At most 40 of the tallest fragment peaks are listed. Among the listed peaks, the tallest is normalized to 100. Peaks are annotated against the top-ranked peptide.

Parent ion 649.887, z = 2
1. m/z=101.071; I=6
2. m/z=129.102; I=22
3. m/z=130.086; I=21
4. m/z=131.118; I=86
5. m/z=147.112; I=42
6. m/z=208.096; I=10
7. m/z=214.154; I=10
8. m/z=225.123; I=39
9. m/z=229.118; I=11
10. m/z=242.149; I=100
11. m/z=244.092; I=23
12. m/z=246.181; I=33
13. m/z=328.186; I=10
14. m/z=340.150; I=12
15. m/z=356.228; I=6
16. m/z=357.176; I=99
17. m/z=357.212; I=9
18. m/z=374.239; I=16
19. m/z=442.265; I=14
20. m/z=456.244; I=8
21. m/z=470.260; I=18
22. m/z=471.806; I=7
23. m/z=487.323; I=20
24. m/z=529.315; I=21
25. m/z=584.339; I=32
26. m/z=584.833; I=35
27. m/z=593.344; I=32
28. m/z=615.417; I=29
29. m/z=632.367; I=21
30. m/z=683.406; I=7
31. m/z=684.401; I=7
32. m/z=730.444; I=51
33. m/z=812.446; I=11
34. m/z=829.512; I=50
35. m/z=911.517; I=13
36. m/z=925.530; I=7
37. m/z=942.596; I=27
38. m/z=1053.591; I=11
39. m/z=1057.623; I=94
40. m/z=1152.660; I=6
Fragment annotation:
ion	m/z
immonium Q	101.071
y1-H2O	129.102
y1-NH3	130.086
y1	147.112
a2	214.154
b2-NH3	225.123
internal DL	229.118
b2	242.149
internal QD	244.092
y2	246.181
internal DLV	328.186
b3-NH3	340.150
y3-H2O	356.228
b3	357.176
y3-NH3	357.212
y3	374.239
a4	442.265
internal QDLV	456.244
b4	470.260
y8²⁺	471.806
y4	487.323
y9²⁺	529.315
y10-H2O²⁺	584.339
y10-NH3²⁺	584.833
y10²⁺	593.344
y5	615.417
y6	730.444
b7	812.446
y7	829.512
b8	925.530
y8	942.596
b9	1053.591
y9	1057.623
b10	1152.660
Likeliest peptide: LQDLVDKLQVK
Reliability: almost certain
Competing matches: none
Modifications: none
Elemental formula: C58H103N15O18
Bond coverage: 10 of 10
From protein: Myosin-3 (MYH3, P11055)
Residues: 1865-1875
Neutral mass: 1297.759 Da
Order not shown by the fragments: none

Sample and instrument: Sample species: Homo sapiens. For digestion, trypsin was used. Fragmentation used: HCD.